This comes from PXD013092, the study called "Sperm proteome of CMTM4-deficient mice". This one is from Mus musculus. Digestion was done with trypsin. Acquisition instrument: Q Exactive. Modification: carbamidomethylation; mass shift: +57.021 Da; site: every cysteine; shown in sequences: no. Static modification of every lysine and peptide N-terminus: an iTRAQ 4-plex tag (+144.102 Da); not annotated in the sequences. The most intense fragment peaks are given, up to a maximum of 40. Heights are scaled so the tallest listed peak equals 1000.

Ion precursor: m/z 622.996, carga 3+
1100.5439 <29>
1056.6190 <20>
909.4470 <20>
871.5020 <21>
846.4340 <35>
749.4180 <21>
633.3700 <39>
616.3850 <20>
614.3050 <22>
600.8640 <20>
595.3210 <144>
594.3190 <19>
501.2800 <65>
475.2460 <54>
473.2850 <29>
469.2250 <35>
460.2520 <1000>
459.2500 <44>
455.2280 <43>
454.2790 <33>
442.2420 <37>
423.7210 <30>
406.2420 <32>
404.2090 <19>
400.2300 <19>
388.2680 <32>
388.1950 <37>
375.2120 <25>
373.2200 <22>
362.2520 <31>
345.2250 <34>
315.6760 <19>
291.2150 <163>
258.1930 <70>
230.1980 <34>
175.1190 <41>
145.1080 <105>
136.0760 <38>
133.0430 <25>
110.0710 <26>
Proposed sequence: RNQSFCPTVNLDK (0.90)
Elemental formula: C74[13C]6H131N23[15N]2O24S; Calculated mass: 1865.9662 Da; Bond coverage: 5 of 12; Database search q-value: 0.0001; Protein match: Large ribosomal subunit protein uL15 (Rpl27a, P14115); Position in protein: 65-77; Neutral mass: 1865.966 Da; Stretches of unproven order: R1-S4, F5-C6, P7-V9, N10-L11
Fragment matches:
* 133.0430 = immonium C(cam)
* 145.1080 = whole tag
* 291.2150 = y1
* 315.6760 = b4 2+
* 406.2420 = y2
* 469.2250 = b6 2+
* 633.3700 = y4